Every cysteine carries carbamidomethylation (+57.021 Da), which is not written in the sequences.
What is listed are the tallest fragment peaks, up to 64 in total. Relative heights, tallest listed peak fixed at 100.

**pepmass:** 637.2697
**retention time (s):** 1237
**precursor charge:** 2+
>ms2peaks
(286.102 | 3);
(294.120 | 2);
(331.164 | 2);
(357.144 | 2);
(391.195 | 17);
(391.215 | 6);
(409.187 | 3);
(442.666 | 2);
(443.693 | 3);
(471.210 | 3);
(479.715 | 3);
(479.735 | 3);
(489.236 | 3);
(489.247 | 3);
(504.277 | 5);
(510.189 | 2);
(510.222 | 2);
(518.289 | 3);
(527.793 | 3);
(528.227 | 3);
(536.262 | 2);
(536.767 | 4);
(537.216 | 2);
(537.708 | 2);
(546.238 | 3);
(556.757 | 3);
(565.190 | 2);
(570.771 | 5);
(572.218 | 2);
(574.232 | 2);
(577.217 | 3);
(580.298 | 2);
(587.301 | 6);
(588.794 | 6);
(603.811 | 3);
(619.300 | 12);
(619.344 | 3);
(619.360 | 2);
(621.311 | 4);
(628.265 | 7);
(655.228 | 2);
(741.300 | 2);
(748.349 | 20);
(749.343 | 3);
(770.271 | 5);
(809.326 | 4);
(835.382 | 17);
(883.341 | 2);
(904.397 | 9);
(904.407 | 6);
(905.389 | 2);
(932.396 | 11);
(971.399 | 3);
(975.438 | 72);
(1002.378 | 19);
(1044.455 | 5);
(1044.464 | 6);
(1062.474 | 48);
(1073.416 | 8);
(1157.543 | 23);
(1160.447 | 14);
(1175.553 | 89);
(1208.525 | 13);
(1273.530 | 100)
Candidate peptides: {"LSAS(ph)SEDISER": "95%"}
Elemental formula: C47H81N14O25P
Calculated monoisotopic mass: 1272.5235 Da
Precursor error: +1.1 ppm
Share of listed intensity explained: 58%
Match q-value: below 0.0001
Protein's organism: Homo sapiens
Order taken from the database: S9-R11
Peak identities: y3 391.195 | y4 504.277 | y5 619.300 | y6 748.349 | y7 835.382 | y8 1002.378 | y9 1073.416 | y9 2+ 537.216 | y10 1160.447 | b6 655.228 | b7 770.271 | b8 883.341 | y7-H2O 2+ 409.187 | y8-H3PO4 904.397 | y9-H3PO4 975.438 | y10-H3PO4 1062.474 | y10-NH3 2+ 572.218 | precursor-H2O 2+ 628.265 | precursor 1273.530

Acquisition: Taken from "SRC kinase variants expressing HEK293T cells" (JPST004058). Sample species: Homo sapiens. Conditions of this sample: strain: HEK293T; material: cell lysate; extract: TiO2 phosphopeptide enrichment. Enzyme used for proteolysis: trypsin.